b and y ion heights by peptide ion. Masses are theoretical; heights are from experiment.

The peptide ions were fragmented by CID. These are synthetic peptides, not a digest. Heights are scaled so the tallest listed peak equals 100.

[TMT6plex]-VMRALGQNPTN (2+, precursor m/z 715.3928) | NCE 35
234.108	2	y2
329.239	8	b1
331.161	19	y3
400.754	2	b5++
429.265	1	b6++
445.204	5	y4
460.279	4	b2
493.294	13	b7++
550.316	92	b8++
551.277	8	y10++
573.263	1	y5
598.842	45	b9++
616.380	12	b3
630.284	6	y6
649.366	100	b10++
687.417	12	b4
743.368	4	y7
800.501	28	b5
814.405	2	y8
857.523	9	b6
970.506	5	y9
985.581	27	b7
1099.624	56	b8
1101.547	15	y10

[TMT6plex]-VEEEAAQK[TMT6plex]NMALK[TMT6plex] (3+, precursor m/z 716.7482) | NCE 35
329.239	21	b1
376.276	40	y1
458.281	33	b2
489.360	33	y2
560.397	39	y3
581.873	31	y6++
587.324	37	b3
645.902	25	y7++
672.382	53	b8++
681.421	31	y8++
691.437	28	y4
729.404	62	b9++
781.460	47	y10++
787.404	27	b5
794.924	53	b10++
805.480	37	y5
830.442	75	b11++
845.982	63	y11++
858.441	20	b6
886.984	60	b12++
910.503	100	y12++
986.499	38	b7
1162.738	4	y6
1290.797	2	y7
1343.757	2	b8
1361.834	3	y8
1432.871	2	y9

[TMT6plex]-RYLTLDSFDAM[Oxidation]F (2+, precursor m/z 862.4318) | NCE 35
313.122	2	y2
386.271	2	b1
496.292	39	b6++
539.808	2	b7++
613.343	4	b8++
662.419	9	b3
670.856	100	b9++
706.375	25	b10++
733.286	7	y6
763.466	2	b4
779.892	33	b11++
876.550	4	b5
991.577	40	b6
1078.609	2	b7
1225.678	4	b8
1340.705	7	b9
1411.742	5	b10

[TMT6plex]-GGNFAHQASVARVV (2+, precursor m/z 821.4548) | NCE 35
287.192	3	b1
344.213	1	b2
373.256	2	y3
444.293	8	y4
458.256	10	b3
471.243	14	b7++
483.778	1	y9++
506.762	19	b8++
519.296	2	y10++
543.361	3	y5
550.278	13	b9++
592.830	2	y11++
599.812	5	b10++
605.324	23	b4
630.393	12	y6
635.331	17	b11++
649.852	5	y12++
676.362	48	b5
678.363	8	y13++
701.430	21	y7
713.381	100	b12++
762.915	40	b13++
829.489	7	y8
941.479	27	b7
966.548	25	y9
1012.516	23	b8
1037.585	18	y10
1099.548	4	b9
1184.653	14	y11
1198.617	5	b10
1269.654	6	b11
1298.696	2	y12
1355.718	4	y13

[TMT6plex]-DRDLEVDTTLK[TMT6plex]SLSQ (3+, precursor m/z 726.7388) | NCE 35
234.108	5	y2
251.153	1	b2++
308.666	20	b3++
345.197	5	b1
365.208	3	b4++
429.730	16	b5++
434.225	1	y4
479.264	8	b6++
501.298	2	b2
536.777	100	b7++
587.301	10	b8++
611.348	67	y9++
616.325	6	b3
637.825	10	b9++
660.882	2	y10++
694.367	8	b10++
729.409	1	b4
791.482	23	y5
858.452	8	b5
872.996	58	b11++
904.567	12	y6
916.512	22	b12++
917.510	11	y14++
957.520	4	b6
973.054	31	b13++
1005.614	7	y7
1016.570	16	b14++
1072.547	8	b7
1106.662	35	y8
1173.595	1	b8
1221.689	3	y9
1274.643	1	b9
1320.757	2	y10
1387.727	1	b10
1562.884	4	y12

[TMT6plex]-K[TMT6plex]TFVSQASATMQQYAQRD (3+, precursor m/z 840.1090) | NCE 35
290.146	9	y2
294.218	4	b1++
344.742	9	b2++
418.204	26	y3
467.810	26	b4++
489.242	28	y4
511.326	17	b5++
520.235	21	y8++
570.759	4	y9++
575.355	81	b6++
587.428	28	b1
606.277	6	y10++
610.874	100	b7++
649.793	9	y11++
652.305	45	y5
654.390	79	b8++
685.312	23	y12++
688.476	28	b2
689.908	72	b9++
740.432	83	b10++
749.341	11	y13++
780.363	47	y6
792.857	4	y14++
805.952	34	b11++
869.982	38	b12++
908.422	38	y7
915.926	9	y16++
934.613	60	b4
966.449	2	y17++
1015.543	43	b14++
1021.645	13	b5
1039.463	45	y8
1051.061	13	b15++
1115.091	34	b16++
1140.510	51	y9
1149.703	21	b6
1193.141	2	b17++
1211.547	23	y10
1220.740	13	b7
1298.579	45	y11
1307.772	4	b8
1369.616	21	y12
1378.809	11	b9
1584.707	9	y14
1683.776	2	y15

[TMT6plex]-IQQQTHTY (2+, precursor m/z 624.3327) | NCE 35
182.081	4	y1
283.129	3	y2
343.254	2	b1
389.180	1	y6++
420.188	6	y3
453.209	2	y7++
471.313	3	b2
483.272	24	b6++
521.235	4	y4
533.796	100	b7++
599.371	5	b3
727.430	8	b4
777.353	1	y6
828.478	18	b5
965.537	5	b6
1066.584	15	b7

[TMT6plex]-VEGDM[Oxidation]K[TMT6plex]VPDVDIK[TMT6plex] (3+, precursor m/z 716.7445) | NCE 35
376.276	14	y1
458.281	29	b2
489.360	100	y2
567.815	29	b6++
604.387	14	y3
617.349	71	b7++
630.330	86	b4
703.455	71	y4
723.389	29	b9++
759.952	86	y9++
830.437	100	b11++
845.976	14	y11++
910.497	14	y12++
915.535	86	y6

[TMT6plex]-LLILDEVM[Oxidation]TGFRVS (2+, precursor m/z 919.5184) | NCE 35
343.254	26	b1
361.219	4	y3
456.338	34	b2
565.309	9	y5
569.422	32	b3
666.357	9	y6
682.506	26	b4
691.853	4	y12++
748.395	6	y13++
797.533	87	b5
813.392	11	y7
817.463	45	b12++
866.997	100	b13++
926.576	11	b6
1025.644	21	b7
1041.503	43	y9
1156.530	13	y10
1172.680	4	b8
1269.614	15	y11
1273.728	4	b9
1382.698	9	y12
1477.817	2	b11
1495.782	11	y13

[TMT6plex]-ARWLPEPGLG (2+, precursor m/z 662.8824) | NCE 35
246.145	1	y3
301.207	4	b1
343.198	52	y4
427.266	8	b5++
457.308	8	b2
472.240	6	y5
491.787	93	b6++
512.782	25	y9++
540.314	37	b7++
568.824	49	b8++
569.293	41	y6
625.366	100	b9++
643.388	8	b3
682.377	4	y7
756.472	41	b4
853.525	6	b5
868.456	3	y8
982.567	76	b6
1024.557	6	y9
1079.620	1	b7
1136.641	8	b8

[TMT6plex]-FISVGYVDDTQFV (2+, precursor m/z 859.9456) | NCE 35
265.155	9	y2
377.239	9	b1
393.213	4	y3
490.323	35	b2
577.355	26	b3
609.288	9	y5
676.423	48	b4
724.315	74	y6
733.445	13	b5
823.383	57	y7
896.508	70	b6
995.576	100	b7
1043.468	30	y9
1110.603	17	b8
1142.536	13	y10
1225.630	17	b9
1229.568	26	y11
1326.678	17	b10
1342.652	4	y12
1454.736	48	b11

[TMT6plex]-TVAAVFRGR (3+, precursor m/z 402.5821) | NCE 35
175.119	29	y1
194.624	1	y3++
232.140	17	y2
268.159	9	y4++
317.693	11	y5++
331.218	11	b1
353.211	14	y6++
388.242	70	y3
388.730	31	y7++
430.286	28	b2
438.264	20	y8++
487.803	22	b7++
501.323	64	b3
516.314	41	b8++
535.310	12	y4
572.361	100	b4
634.378	4	y5
671.429	21	b5
705.415	2	y6
776.453	2	y7
818.497	2	b6
875.521	1	y8

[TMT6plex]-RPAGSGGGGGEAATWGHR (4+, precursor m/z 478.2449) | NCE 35
156.593	1	y2++
175.119	5	y1
278.143	6	y4++
309.819	1	y8+++
312.178	4	y2
328.667	14	y5++
364.185	5	y6++
366.841	1	y11+++
369.199	28	y3
378.222	1	b6++
386.271	1	b1
399.704	41	y7++
404.855	1	y13+++
406.732	2	b7++
433.866	3	y14+++
435.243	6	b8++
452.873	15	y15+++
463.754	15	b9++
464.225	10	y8++
492.265	21	b10++
508.903	8	y17+++
521.247	1	y10++
554.361	2	b3
555.279	32	y4
556.786	100	b11++
578.268	3	y12++
579.287	10	b17+++
592.305	73	b12++
627.823	53	b13++
650.295	1	y14++
656.326	26	y5
678.347	26	b14++
727.363	8	y6
798.401	3	y7
799.897	2	b16++

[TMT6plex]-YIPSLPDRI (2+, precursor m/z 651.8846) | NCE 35
288.203	34	y2
393.234	66	b1
500.283	9	y4
506.318	79	b2
586.337	21	b8++
613.367	2	y5
690.402	11	b4
700.399	2	y6
797.452	100	y7
803.486	40	b5
910.536	26	y8
1015.566	45	b7